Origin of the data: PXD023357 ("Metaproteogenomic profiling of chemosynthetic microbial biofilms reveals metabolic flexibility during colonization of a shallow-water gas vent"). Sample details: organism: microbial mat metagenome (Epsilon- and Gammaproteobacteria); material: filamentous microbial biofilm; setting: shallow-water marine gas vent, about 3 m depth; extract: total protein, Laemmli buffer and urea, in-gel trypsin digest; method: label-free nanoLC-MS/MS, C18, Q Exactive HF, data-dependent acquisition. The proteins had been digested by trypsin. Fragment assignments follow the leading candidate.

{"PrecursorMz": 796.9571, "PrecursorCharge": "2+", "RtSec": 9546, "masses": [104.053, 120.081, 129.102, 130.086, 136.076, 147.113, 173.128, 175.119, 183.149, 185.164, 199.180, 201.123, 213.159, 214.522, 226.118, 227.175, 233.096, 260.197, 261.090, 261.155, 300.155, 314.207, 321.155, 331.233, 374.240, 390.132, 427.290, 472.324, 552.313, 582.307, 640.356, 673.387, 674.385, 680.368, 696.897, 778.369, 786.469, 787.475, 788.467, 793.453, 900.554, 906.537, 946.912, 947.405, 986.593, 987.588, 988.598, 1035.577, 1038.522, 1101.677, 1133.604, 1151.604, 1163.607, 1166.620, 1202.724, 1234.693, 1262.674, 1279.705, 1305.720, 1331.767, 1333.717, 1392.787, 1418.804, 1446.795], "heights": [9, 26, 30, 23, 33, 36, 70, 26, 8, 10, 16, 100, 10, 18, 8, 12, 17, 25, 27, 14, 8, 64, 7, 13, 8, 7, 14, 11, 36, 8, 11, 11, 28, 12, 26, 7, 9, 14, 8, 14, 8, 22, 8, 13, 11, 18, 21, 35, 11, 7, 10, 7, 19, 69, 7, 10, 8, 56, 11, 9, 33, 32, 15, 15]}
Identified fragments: nothing assigned
Suggested sequence: no reliable match
Observed mass: 1591.900 Da